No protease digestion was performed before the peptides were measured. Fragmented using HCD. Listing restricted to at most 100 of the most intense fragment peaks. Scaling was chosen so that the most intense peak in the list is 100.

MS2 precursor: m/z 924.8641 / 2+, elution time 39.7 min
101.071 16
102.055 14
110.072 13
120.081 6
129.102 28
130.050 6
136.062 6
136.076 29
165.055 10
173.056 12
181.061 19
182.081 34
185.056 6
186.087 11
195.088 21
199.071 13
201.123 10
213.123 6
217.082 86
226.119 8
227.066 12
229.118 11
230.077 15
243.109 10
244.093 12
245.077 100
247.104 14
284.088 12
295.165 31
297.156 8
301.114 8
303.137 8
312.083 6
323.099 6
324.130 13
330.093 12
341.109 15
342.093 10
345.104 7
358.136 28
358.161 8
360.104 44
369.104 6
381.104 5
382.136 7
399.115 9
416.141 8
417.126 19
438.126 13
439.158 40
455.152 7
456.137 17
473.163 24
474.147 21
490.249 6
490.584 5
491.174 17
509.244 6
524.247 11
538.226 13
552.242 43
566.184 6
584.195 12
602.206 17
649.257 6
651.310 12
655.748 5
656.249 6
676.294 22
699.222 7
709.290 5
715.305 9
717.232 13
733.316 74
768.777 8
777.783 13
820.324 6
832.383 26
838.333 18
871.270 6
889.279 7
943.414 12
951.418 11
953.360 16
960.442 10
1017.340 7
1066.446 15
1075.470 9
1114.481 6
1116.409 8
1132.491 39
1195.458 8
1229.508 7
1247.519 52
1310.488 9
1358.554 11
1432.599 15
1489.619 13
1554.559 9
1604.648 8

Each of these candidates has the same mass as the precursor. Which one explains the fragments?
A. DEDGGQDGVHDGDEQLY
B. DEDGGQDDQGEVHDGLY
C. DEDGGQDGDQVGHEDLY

DEDGGQDGDQVGHEDLY, listed as C. Ion types: b and y; matched: 16 for A, 18 for B and 25 for C.

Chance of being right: 0.99
Ion assignments: 101.071 imm(Q), 102.055 imm(E), 110.072 imm(H), 136.076 imm(Y), 173.056 int. DG, 182.081 y1, 186.087 int. GQ, 195.088 int. GH, 201.123 int. DL-CO, 217.082 a2, 227.066 b2-H2O, 229.118 int. DL, 230.077 int. DGG, 243.109 int. GGQ, 244.093 int. QD, 245.077 b2, 295.165 y2, 301.114 int. GQD, 324.130 int. GHE, 342.093 b3-H2O, 358.136 int. DGGQ, 358.161 int. EDL, 360.104 b3, 382.136 int. HED, 399.115 b4-H2O, 416.141 int. QDGD, 417.126 b4, 439.158 int. GHED, 456.137 b5-H2O, 474.147 b5, 584.195 b6-H2O, 602.206 b6, 655.748 b13++, 656.249 b13++ 13C, 676.294 y5, 699.222 b7-H2O, 715.305 y6-H2O, 717.232 b7, 733.316 y6, 768.777 b15-H2O++, 777.783 b15++, 832.383 y7, 871.270 b9-H2O, 889.279 b9, 943.414 y8-NH3, 960.442 y8, 1017.340 b10, 1075.470 y9, 1114.481 y10-H2O, 1116.409 b11, 1132.491 y10, 1229.508 y11-H2O, 1247.519 y11, 1310.488 b13, 1358.554 y12-NH3, 1432.599 y13, 1489.619 y14, 1554.559 b15, 1604.648 y15